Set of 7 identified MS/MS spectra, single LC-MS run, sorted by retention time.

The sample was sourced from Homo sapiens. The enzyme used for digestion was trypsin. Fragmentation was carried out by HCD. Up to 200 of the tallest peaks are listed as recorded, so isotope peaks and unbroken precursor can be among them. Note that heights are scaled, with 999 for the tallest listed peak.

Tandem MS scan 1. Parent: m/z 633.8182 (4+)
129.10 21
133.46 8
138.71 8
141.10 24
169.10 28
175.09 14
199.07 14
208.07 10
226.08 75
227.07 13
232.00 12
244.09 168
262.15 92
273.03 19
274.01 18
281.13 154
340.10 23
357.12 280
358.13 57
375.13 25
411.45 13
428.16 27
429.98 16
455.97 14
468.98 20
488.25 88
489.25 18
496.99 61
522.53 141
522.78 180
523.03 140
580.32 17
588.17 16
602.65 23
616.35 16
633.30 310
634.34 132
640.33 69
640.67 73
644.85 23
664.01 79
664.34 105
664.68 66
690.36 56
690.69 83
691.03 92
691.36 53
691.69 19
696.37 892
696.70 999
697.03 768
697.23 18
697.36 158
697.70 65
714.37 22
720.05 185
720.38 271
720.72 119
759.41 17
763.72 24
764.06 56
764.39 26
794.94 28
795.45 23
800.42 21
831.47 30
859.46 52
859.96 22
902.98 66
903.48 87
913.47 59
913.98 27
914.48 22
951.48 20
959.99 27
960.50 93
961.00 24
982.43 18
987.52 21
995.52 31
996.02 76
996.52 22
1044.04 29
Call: ENMAPANSEATKEAKESKKPESR - 0.99
PTMs: none
Molecular formula: C103H174N32O40S
Precursor mass error: +6.0 ppm
Cleavages seen: 16 of 22
Taxon: Homo sapiens
Peak labels:
141.10 → int(AP-CO)
169.10 → int(AP)
226.08 → b2-H2O+
227.07 → b2-NH3+
244.09 → b2+
262.15 → y2+
357.12 → b3-H2O+
358.13 → b3-H2O+ 13C
375.13 → b3+
428.16 → b4-H2O+
488.25 → y4+
489.25 → y4+ 13C
580.32 → y10++
616.35 → y5+
640.33 → y17+++
640.67 → y17+++ 13C
644.85 → y11++
664.01 → y18+++
664.34 → y18+++ 13C
664.68 → y18+++ 13C2
696.37 → y19+++
696.70 → y19+++ 13C
697.03 → y19+++ 13C2
697.36 → y19+++ 13C3
720.05 → y20+++
720.38 → y20+++ 13C
720.72 → y20+++ 13C2
759.41 → y13++
763.72 → y21+++
764.06 → y21+++ 13C
764.39 → y21+++ 13C2
794.94 → y14++
831.47 → y7+
859.46 → y15++
859.96 → y15++ 13C
902.98 → y16++
903.48 → y16++ 13C
951.48 → y17-NH3++
959.99 → y17++
960.50 → y8+
995.52 → y18++
1044.04 → y19++

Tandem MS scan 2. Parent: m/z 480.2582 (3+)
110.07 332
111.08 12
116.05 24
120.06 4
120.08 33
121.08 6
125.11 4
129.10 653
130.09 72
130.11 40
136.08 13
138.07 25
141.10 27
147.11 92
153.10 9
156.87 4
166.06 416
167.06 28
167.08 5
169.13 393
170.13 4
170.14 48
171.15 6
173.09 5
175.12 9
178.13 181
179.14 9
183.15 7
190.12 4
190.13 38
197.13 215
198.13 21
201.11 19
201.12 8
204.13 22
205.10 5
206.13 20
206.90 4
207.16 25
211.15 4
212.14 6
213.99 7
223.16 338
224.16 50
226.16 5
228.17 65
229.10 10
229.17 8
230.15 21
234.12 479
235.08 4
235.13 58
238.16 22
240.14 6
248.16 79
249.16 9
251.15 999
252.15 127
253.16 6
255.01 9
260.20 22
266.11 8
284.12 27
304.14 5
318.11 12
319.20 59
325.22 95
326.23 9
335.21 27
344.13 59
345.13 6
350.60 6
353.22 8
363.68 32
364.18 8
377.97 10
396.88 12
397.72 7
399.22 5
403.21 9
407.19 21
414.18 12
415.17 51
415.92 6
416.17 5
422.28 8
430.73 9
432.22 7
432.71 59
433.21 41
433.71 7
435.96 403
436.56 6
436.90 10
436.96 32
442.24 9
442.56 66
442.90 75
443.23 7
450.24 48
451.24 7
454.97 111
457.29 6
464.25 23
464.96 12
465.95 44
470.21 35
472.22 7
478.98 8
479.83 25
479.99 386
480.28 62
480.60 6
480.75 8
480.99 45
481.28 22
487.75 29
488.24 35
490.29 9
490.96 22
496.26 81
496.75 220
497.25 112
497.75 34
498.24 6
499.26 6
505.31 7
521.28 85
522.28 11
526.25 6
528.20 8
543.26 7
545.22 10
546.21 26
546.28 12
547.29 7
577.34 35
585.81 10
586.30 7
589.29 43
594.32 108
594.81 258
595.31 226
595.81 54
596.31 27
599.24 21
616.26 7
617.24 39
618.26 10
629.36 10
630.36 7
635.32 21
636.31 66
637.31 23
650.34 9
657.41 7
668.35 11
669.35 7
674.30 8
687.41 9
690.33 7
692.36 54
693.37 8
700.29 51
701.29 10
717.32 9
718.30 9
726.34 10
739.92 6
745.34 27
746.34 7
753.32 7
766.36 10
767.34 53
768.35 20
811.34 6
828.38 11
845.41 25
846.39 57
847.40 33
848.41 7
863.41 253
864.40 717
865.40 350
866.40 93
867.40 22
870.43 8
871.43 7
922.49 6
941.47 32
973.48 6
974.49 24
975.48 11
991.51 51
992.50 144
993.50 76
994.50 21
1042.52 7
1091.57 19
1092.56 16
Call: LHPVKPMN[Deamidated]AMATK - 0.99
PTMs: deamidation on N8
Molecular formula: C63H107N17O17S2
Precursor mass error: +3.8 ppm
Cleavages seen: 12 of 12
Taxon: Homo sapiens
Peak labels:
110.07 → immonium H
111.08 → immonium H 13C
129.10 → y1-H2O+
130.09 → y1-NH3+
130.11 → y1-H2O+ 13C
147.11 → y1+
169.13 → int(PV-CO)
170.14 → int(PV-CO) 13C
173.09 → int(AT)
197.13 → int(PV)
198.13 → int(PV) 13C
201.11 → int(PM-CO)
223.16 → a2+
224.16 → a2+ 13C
226.16 → int(KP)
228.17 → int(VK)
229.10 → int(PM)
229.17 → int(VK) 13C
230.15 → y2-H2O+
248.16 → y2+
249.16 → y2+ 13C
251.15 → b2+
252.15 → b2+ 13C
253.16 → b2+ 13C2
318.11 → int(MN[Deamidated]A)
319.20 → y3+
325.22 → int(PVK)
326.23 → int(PVK) 13C
344.13 → int(PMN[Deamidated])
345.13 → int(PMN[Deamidated]) 13C
415.17 → int(PMN[Deamidated]A)
416.17 → int(PMN[Deamidated]A) 13C
422.28 → int(PVKP)
432.71 → y8++
433.21 → y8++ 13C
433.71 → y8++ 13C2
442.56 → y12+++
442.90 → y12+++ 13C
443.23 → y12+++ 13C2
450.24 → y4+
451.24 → y4+ 13C
472.22 → int(KPMN[Deamidated])
487.75 → y9-H2O++
488.24 → y9-H2O++ 13C
496.75 → y9++
497.25 → y9++ 13C
497.75 → y9++ 13C2
521.28 → y5+
522.28 → y5+ 13C
546.21 → int(PMN[Deamidated]AM)
546.28 → y10++
585.81 → y11-H2O++
594.81 → y11++
595.31 → y11++ 13C
595.81 → y11++ 13C2
596.31 → y11++ 13C3
617.24 → int(PMN[Deamidated]AMA)
636.31 → y6+
637.31 → y6+ 13C
668.35 → int(PVKPMN[Deamidated])
669.35 → int(PVKPMN[Deamidated]) 13C
767.34 → y7+
768.35 → y7+ 13C
846.39 → y8-H2O+
864.40 → y8+
865.40 → y8+ 13C
866.40 → y8+ 13C2
867.40 → y8+ 13C3
974.49 → y9-H2O+
992.50 → y9+
993.50 → y9+ 13C
994.50 → y9+ 13C2

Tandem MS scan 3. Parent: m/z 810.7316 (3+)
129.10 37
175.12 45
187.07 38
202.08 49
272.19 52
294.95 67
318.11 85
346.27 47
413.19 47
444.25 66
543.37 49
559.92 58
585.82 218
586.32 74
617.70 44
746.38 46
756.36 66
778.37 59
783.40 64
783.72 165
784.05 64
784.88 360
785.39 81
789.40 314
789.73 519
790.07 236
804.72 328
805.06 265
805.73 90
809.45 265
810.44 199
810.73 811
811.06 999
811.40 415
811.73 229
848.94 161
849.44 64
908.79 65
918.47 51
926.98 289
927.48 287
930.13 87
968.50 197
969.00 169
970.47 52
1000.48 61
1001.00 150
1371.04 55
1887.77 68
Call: EGMLM[Oxidation]GVKPGEDASGPAEDLVRR - 0.90
PTMs: oxidation on M5
Molecular formula: C100H168N30O36S2
Precursor mass error: +2.1 ppm
Cleavages seen: 8 of 22
Taxon: Homo sapiens
Peak labels:
175.12 → y1+
187.07 → b2+
272.19 → y4++
318.11 → b3+
413.19 → b4-H2O+
543.37 → y4+
585.82 → y11++
586.32 → y11++ 13C
784.88 → y15++
785.39 → y15++ 13C
789.40 → precursor-CH4SO+++
789.73 → precursor-CH4SO+++ 13C
790.07 → precursor-CH4SO+++ 13C2
804.72 → precursor-H2O+++
810.73 → precursor+++
811.06 → precursor+++ 13C
811.40 → precursor+++ 13C2
811.73 → precursor+++ 13C3
848.94 → y16++
849.44 → y16++ 13C
918.47 → y18-NH3++
926.98 → y18++
927.48 → y18++ 13C

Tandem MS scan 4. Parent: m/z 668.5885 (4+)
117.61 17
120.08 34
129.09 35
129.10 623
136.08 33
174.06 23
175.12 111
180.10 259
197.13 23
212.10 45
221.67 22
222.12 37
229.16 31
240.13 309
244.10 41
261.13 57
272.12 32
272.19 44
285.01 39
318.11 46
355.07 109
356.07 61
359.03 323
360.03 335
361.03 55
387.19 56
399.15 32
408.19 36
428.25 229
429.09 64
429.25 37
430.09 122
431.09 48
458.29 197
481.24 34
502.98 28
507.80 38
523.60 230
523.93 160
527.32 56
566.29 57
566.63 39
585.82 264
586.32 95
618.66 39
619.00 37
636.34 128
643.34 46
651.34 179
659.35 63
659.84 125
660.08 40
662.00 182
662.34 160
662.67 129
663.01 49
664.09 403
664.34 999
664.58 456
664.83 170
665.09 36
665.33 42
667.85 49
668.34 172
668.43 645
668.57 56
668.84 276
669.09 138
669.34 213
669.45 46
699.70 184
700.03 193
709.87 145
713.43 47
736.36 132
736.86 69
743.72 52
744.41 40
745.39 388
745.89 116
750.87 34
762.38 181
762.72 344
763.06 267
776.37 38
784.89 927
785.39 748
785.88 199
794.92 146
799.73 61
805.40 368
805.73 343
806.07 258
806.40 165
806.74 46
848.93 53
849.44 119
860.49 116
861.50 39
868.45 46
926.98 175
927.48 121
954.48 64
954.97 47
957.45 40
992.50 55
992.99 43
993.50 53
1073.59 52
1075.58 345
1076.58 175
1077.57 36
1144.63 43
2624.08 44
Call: EKEGMLMGVKPGEDASGPAEDLVRR - 0.99
PTMs: none
Molecular formula: C111H187N33O39S2
Precursor mass error: +5.4 ppm
Cleavages seen: 12 of 24
Taxon: Homo sapiens
Peak labels:
175.12 → y1+
240.13 → b2-H2O+
272.19 → y4++
318.11 → int(EGM)
387.19 → b3+
399.15 → int(PGED)
523.60 → y15+++
523.93 → y15+++ 13C
566.29 → y16+++
566.63 → y16+++ 13C
585.82 → y11++
586.32 → y11++ 13C
643.34 → y12++
662.00 → y19+++
662.34 → y19+++ 13C
662.67 → y19+++ 13C2
663.01 → y19+++ 13C3
664.09 → precursor-H2O++++
664.34 → precursor-NH3++++
664.58 → precursor-NH3++++ 13C
664.83 → precursor-NH3++++ 13C2
699.70 → y20+++
700.03 → y20+++ 13C
736.36 → y14++
736.86 → y14++ 13C
762.38 → y22+++
762.72 → y22+++ 13C
776.37 → y15-NH3++
784.89 → y15++
785.39 → y15++ 13C
785.88 → y15++ 13C2
805.40 → y23+++
805.73 → y23+++ 13C
806.07 → y23+++ 13C2
806.40 → y23+++ 13C3
848.93 → y16++
926.98 → y18++
927.48 → y18++ 13C
957.45 → b9-H2O+
992.50 → y19++

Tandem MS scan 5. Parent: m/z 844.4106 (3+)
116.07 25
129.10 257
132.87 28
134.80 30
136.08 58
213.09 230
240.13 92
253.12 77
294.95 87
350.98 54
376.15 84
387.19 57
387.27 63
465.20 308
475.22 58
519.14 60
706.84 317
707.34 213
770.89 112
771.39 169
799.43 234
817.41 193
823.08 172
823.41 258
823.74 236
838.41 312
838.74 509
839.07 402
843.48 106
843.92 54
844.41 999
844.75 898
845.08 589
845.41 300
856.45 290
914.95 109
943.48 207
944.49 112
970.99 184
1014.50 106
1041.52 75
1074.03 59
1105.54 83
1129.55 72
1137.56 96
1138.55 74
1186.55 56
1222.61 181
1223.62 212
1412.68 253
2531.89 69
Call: EKEGM[Oxidation]LMGVKPGEDASGPAEDLVR - 0.85
PTMs: oxidation on M5
Molecular formula: C105H175N29O39S2
Precursor mass error: +2.2 ppm
Cleavages seen: 10 of 23
Taxon: Homo sapiens
Peak labels:
240.13 → b2-H2O+
387.19 → b3+
387.27 → y3+
706.84 → y14++
707.34 → y14++ 13C
770.89 → y15++
771.39 → y15++ 13C
799.43 → y7+
823.08 → precursor-CH4SO+++
823.41 → precursor-CH4SO+++ 13C
823.74 → precursor-CH4SO+++ 13C2
838.41 → precursor-H2O+++
838.74 → precursor-H2O+++ 13C
839.07 → precursor-H2O+++ 13C2
844.41 → precursor+++
844.75 → precursor+++ 13C
845.08 → precursor+++ 13C2
845.41 → precursor+++ 13C3
856.45 → y8+
943.48 → y9+
944.49 → y9+ 13C
970.99 → y19++
1105.54 → y22-CH4SO++
1129.55 → y11+
1137.56 → y22++
1412.68 → y14+

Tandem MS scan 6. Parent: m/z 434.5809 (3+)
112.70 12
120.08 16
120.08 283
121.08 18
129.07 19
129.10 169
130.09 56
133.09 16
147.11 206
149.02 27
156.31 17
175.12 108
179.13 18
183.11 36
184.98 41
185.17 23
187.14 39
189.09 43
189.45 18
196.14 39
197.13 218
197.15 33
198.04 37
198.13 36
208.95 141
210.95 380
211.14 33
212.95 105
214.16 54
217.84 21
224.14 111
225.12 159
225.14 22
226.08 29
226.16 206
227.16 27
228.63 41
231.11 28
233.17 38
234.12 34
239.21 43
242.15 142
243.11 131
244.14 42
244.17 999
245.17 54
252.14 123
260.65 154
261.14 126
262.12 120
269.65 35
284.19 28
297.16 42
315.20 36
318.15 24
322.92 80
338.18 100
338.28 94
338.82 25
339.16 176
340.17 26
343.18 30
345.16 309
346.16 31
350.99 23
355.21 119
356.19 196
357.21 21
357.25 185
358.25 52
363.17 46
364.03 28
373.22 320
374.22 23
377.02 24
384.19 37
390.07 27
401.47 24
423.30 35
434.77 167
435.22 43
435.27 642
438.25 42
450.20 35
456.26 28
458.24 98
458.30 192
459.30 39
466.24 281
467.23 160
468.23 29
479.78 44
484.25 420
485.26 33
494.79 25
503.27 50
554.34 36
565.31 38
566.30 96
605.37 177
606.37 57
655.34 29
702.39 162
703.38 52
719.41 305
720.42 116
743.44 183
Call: QLNQVNFTLPK - 0.99
PTMs: none
Molecular formula: C59H96N16O17
Precursor mass error: +5.3 ppm
Cleavages seen: 9 of 10
Taxon: Homo sapiens
Peak labels:
120.08 → immonium F
121.08 → immonium F 13C
129.10 → y1-H2O+
130.09 → y1-NH3+
147.11 → y1+
179.13 → y3++
211.14 → int(LP)
214.16 → a2+
224.14 → b2-H2O+
225.12 → b2-NH3+
225.14 → b2-H2O+ 13C
226.16 → y2-H2O+
227.16 → y2-H2O+ 13C
234.12 → int(NF-CO)
242.15 → b2+
243.11 → int(NQ)
244.17 → y2+
245.17 → y2+ 13C
262.12 → int(NF)
338.18 → b3-H2O+
339.16 → b3-NH3+
345.16 → int(NFT-H2O)
346.16 → int(NFT-H2O) 13C
356.19 → b3+
357.25 → y3+
358.25 → y3+ 13C
363.17 → int(NFT)
456.26 → a4+
458.30 → y4+
459.30 → y4+ 13C
466.24 → b4-H2O+
467.23 → b4-NH3+
484.25 → b4+
485.26 → b4+ 13C
565.31 → b5-H2O+
605.37 → y5+
606.37 → y5+ 13C
702.39 → y6-NH3+
719.41 → y6+
720.42 → y6+ 13C

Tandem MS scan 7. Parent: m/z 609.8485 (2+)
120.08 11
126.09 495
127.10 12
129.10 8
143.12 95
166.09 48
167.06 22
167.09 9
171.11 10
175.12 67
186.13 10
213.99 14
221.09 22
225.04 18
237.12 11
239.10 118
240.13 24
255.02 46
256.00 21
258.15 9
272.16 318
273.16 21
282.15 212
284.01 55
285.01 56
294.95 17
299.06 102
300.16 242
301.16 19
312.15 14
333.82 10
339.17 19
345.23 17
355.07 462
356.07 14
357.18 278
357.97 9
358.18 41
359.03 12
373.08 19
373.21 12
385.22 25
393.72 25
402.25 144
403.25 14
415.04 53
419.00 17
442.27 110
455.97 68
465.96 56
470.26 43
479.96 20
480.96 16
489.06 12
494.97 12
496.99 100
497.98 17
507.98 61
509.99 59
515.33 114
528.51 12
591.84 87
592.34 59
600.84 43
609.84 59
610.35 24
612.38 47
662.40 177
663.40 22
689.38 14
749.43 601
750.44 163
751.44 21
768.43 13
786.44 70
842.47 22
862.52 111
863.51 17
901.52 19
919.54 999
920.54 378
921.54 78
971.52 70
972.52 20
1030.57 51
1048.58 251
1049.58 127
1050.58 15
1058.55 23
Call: [Acetyl]-KEGLSFLGGLR - 0.85; or K[Acetyl]EGLSFLGGLR - 0.10
The peaks do not settle the modification site.
PTMs: acetylation on the N-terminus
Molecular formula: C55H91N15O16
Precursor mass error: +4.6 ppm
Cleavages seen: 9 of 10
Taxon: Homo sapiens
Peak labels for the leading candidate:
120.08 → immonium F
143.12 → a1+
171.11 → b1+
175.12 → y1+
240.13 → int(GLS-H2O)
258.15 → int(GLS)
272.16 → a2+
273.16 → a2+ 13C
282.15 → b2-H2O+
300.16 → b2+
301.16 → b2+ 13C
339.17 → b3-H2O+
345.23 → y3+
357.18 → b3+
358.18 → b3+ 13C
385.22 → y4-NH3+
402.25 → y4+
403.25 → y4+ 13C
442.27 → a4+
470.26 → b4+
515.33 → y5+
600.84 → precursor-H2O++
662.40 → y6+
663.40 → y6+ 13C
749.43 → y7+
750.44 → y7+ 13C
751.44 → y7+ 13C2
862.52 → y8+
919.54 → y9+
920.54 → y9+ 13C
921.54 → y9+ 13C2
1030.57 → y10-H2O+
1048.58 → y10+
1049.58 → y10+ 13C
1050.58 → y10+ 13C2